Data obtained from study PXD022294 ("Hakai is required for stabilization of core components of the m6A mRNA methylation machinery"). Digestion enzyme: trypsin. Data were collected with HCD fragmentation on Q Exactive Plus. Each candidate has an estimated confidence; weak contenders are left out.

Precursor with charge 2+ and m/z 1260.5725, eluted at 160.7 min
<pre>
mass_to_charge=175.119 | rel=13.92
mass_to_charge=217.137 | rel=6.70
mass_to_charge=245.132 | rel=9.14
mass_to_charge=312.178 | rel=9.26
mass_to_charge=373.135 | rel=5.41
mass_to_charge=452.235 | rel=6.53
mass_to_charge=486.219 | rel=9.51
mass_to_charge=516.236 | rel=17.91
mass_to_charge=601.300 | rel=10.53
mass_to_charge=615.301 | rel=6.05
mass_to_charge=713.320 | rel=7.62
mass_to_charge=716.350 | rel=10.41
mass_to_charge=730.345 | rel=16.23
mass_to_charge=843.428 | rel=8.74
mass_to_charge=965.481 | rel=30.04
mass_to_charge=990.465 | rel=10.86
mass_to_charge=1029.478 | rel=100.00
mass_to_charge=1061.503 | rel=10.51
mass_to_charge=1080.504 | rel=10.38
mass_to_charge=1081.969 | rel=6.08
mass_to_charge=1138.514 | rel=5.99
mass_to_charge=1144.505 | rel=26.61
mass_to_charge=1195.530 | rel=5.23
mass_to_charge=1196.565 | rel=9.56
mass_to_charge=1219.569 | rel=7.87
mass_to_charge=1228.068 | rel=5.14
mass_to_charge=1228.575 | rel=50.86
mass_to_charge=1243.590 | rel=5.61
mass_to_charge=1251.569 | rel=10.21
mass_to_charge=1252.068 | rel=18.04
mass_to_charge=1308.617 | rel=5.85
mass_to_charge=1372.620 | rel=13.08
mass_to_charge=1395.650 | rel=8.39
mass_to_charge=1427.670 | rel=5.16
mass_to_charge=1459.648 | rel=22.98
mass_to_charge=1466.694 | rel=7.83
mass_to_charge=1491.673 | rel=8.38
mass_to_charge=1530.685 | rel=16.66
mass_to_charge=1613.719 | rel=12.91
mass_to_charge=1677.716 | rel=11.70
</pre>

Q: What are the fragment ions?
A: {"175.12": "y1", "217.14": "a2", "245.13": "b2", "312.18": "y2", "373.14": "internal-NEE", "452.24": "y4-CH4SO", "486.22": "internal-INEE", "516.24": "y4", "601.30": "b5", "615.30": "y5", "713.32": "b6-NH3", "716.35": "y6", "730.35": "b6", "843.43": "b7", "965.48": "y9-CH4SO", "990.47": "b8", "1029.48": "y9", "1061.50": "b9", "1080.50": "y10-CH4SO", "1081.97": "y19++", "1138.51": "y20++", "1144.51": "y10", "1195.53": "y11-CH4SO", "1228.58": "p-CH4SO++", "1251.57": "p-H2O++", "1252.07": "p-NH3++", "1308.62": "y12-CH4SO", "1372.62": "y12", "1395.65": "y13-CH4SO", "1427.67": "b13-CH4SO", "1459.65": "y13", "1466.69": "y14-CH4SO", "1491.67": "b13", "1530.69": "y14", "1613.72": "y15-CH4SO", "1677.72": "y15"}

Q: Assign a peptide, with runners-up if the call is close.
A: MIINEELM(+15.99)ASLDDPSETVGM(+15.99)HR, confident, 99%

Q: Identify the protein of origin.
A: Eukaryotic translation initiation factor 3 subunit C (eIF3c, A1ZAX1), residues 791 to 812.

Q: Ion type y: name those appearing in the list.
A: y1, y2, y4, y5, y6, y9, y10, y12, y13, y14, y15, y19 and y20.